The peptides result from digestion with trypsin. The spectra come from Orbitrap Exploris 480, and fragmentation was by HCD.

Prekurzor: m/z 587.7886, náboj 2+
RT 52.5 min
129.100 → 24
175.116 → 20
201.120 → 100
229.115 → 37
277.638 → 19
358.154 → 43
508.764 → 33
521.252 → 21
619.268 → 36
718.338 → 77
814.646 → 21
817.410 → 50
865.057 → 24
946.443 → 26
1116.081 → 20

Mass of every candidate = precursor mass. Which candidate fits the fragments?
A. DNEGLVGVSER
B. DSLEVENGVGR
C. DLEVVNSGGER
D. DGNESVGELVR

Chosen: C (DLEVVNSGGER).

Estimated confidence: 99%
Peak labels:
- 175.116: y1 +R
- 619.268: y6
- 718.338: y7 +V
- 817.410: y8 +V
- 946.443: y9 +E
- 229.115: b2 +DL
- 358.154: b3 +E
- 521.252: y10-H2O(2+)
- 201.120: a2